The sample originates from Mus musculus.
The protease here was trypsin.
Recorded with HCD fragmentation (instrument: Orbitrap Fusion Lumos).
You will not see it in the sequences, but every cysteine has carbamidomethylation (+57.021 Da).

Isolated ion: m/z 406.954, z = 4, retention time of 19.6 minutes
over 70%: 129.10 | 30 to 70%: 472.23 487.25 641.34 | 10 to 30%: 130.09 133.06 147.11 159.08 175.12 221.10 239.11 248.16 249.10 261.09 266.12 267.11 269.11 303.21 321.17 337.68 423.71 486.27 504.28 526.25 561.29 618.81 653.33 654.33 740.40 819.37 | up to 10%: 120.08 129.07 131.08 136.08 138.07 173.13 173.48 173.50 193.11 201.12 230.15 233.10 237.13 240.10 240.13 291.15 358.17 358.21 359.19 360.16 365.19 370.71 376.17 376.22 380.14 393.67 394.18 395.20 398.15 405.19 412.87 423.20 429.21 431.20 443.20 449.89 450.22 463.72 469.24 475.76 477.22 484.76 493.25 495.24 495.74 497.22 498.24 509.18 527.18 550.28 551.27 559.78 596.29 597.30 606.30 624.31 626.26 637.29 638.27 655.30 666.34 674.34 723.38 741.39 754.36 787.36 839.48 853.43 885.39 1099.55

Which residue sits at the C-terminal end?
K (lysine).

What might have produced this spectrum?
* MKEHMEVVHQQTK	confident

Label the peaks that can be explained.
  147.11 y1 +K
  248.16 y2 +T
  376.22 y3 +Q
  504.28 y4 +Q
  641.34 y5 +H
  321.17 y5++
  740.40 y6 +V
  370.71 y6++
  839.48 y7 +V
  484.76 y8++ +E
  1099.55 y9 +M
  550.28 y9++
  618.81 y10++ +H
  412.87 y10+++
  526.25 b4
  393.67 b6++ +ME
  885.39 b7 +V
  443.20 b7++
  129.10 y1-H2O
  130.09 y1-NH3
  230.15 y2-H2O
  358.21 y3-H2O
  359.19 y3-NH3
  486.27 y4-H2O
  487.25 y4-NH3
  624.31 y5-NH3
  723.38 y6-NH3
  475.76 y8-H2O++
  674.34 y11-H2O++
  358.17 int QQT
  360.16 int MEV
  365.19 int VHQ
  380.14 int EHM-H2O
  395.20 int KEH
  398.15 int EHM
  493.25 int VHQQ
  497.22 int HMEV

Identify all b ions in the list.
b4, b6 and b7.

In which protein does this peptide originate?
XIAP-associated factor 1 (Xaf1, Q5NBU8), residues 46 to 58.